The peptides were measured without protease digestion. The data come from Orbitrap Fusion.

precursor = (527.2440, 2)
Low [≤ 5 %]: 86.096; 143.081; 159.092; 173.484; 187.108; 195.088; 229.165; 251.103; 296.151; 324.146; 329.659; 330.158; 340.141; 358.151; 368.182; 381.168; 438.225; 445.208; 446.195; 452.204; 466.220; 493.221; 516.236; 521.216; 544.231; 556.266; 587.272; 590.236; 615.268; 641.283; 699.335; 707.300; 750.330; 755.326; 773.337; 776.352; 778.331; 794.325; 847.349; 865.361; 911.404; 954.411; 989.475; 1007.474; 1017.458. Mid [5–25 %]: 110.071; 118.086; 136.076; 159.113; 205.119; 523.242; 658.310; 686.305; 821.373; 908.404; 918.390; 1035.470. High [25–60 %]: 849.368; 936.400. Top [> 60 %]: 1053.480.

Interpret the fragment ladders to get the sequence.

The neutral mass of the precursor (m/z 527.2440, 2+) is 1052.473 Da.

Stepping through the y ions from the C-terminus, beginning from water plus a proton (19.018):
y1 118.086: +99.068 = V
y2 205.119: +87.033 = S
y3 368.182: +163.063 = Y
y ion 911.404: +543.222 = a gap, not read here
Whole peptide (MH+) minus the last y ion: 142.08 = a gap consistent with A + A

Starting from a proton (1.007), the b series reads from the N-terminus:
b2 143.081: +142.074 = a gap consistent with A + A
b4 466.220: +323.139 = a gap that fits H + W (order open)
b5 523.242: +57.022 = G
b6 686.305: +163.063 = Y
b7 849.368: +163.063 = Y
b8 936.400: +87.032 = S
MH+ less water exceeds the last b ion by 99.07, corresponding to V

What the steps support is [gap 142.074][gap 323.139]GYYSV; they leave the rest open.

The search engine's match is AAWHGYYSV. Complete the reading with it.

142.074: AA, 142.074 by calculation
323.139: WH, 323.138 by calculation
Total: 1052.472 Da calculated, 1052.473 Da from the precursor.

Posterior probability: 99%
Peaks accounted for:
| m/z | ion |
|---|---|
| 110.07 | imm(H) |
| 118.09 | y(1) |
| 136.08 | imm(Y) |
| 143.08 | b(2) |
| 159.09 | imm(W) |
| 187.11 | y(2)-18 |
| 195.09 | internal-HG |
| 205.12 | y(2) |
| 251.10 | internal-YS |
| 296.15 | internal-WH-28 |
| 324.15 | internal-WH |
| 358.15 | internal-HGY |
| 368.18 | y(3) |
| 381.17 | internal-WHG |
| 438.23 | a(4) |
| 452.20 | internal-AWHG |
| 466.22 | b(4) |
| 521.22 | internal-HGYY |
| 523.24 | b(5) |
| 544.23 | internal-WHGY |
| 658.31 | a(6) |
| 686.31 | b(6) |
| 821.37 | a(7) |
| 849.37 | b(7) |
| 908.40 | a(8) |
| 911.40 | y(7) |
| 918.39 | b(8)-18 |
| 936.40 | b(8) |
| 1053.48 | parent |